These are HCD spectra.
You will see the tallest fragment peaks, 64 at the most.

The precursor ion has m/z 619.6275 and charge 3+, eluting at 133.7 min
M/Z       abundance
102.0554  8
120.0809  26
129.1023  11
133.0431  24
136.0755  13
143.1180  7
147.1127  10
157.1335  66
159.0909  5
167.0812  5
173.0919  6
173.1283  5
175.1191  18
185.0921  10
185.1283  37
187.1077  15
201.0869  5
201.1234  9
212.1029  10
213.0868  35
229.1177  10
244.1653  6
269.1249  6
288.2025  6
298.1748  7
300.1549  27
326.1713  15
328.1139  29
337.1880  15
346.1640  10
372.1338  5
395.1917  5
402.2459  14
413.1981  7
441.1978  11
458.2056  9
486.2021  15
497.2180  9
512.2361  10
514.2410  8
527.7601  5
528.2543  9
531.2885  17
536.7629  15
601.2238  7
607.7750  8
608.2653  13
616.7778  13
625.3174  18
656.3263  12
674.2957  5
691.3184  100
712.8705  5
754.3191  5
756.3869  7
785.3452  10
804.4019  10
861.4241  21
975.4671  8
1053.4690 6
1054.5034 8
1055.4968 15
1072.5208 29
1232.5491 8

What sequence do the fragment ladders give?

The precursor at m/z 619.6275, charge 3+, has a neutral mass of 1855.861 Da.

y series (read from the C-terminus; start 19.018, water plus a proton):
y1 175.1191: +156.1013 = R
y2 288.2025: +113.0834 = L/I
y3 402.2459: +114.0434 = N
y4 531.2885: +129.0426 = E
y5 691.3184: +160.0299 = C(+57.02)
y6 804.4019: +113.0835 = L/I
y7 861.4241: +57.0222 = G
y8 975.4671: +114.0430 = N
y9 1072.5208: +97.0537 = P
y10 1232.5491: +160.0283 = C(+57.02)
The last y ion falls 624.32 short of MH+, which corresponds to a gap, left open

b series read N-terminus first; origin at a proton (1.007):
b2 185.1283: +184.1210 = a gap, perhaps A + L/I
b3 300.1549: +115.0266 = D
b5 512.2361: +212.0812 = a gap, perhaps D + P
b6 625.3174: +113.0813 = L/I
b7 785.3452: +160.0278 = C(+57.02)
b? 1053.4690: +268.1238 = a gap, left open

Combined: <184.1210>D<212.0812>LC(cam)PNGLC(cam)ENLR. These steps give only the mass of each gap. I and L are not distinguished.

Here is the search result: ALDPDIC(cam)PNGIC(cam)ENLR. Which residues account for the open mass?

- AL: calculated 184.121, observed 184.1210
- PD: calculated 212.080, observed 212.0812
Calculated mass 1855.856 Da; observed 1855.861 Da.

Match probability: 99%
Fragment annotation: y1 at 175.1191; y2 at 288.2025; y3 at 402.2459; y4 at 531.2885; y5 at 691.3184; y5++ at 346.1640; y6 at 804.4019; y7 at 861.4241; y8 at 975.4671; y9 at 1072.5208; y9++ at 536.7629; y10 at 1232.5491; y10++ at 616.7778; b2 at 185.1283; b3 at 300.1549; b5 at 512.2361; b6 at 625.3174; b7 at 785.3452; b10 at 1053.4690; y5-NH3 at 674.2957; y9-H2O at 1054.5034; y9-NH3 at 1055.4968; y9-H2O++ at 527.7601; y9-NH3++ at 528.2543; y10-H2O++ at 607.7750; y10-NH3++ at 608.2653; a2 at 157.1335; internal DP-CO at 185.0921; internal LD-CO at 201.1234; internal PN at 212.1029; internal DP at 213.0868; internal LD at 229.1177; internal PNG at 269.1249; internal LDP at 326.1713; internal DPD at 328.1139; internal C(cam)PN at 372.1338; internal LDPD at 441.1978; internal PDIC(cam) at 486.2021; imm E at 102.0554; imm C(cam) at 133.0431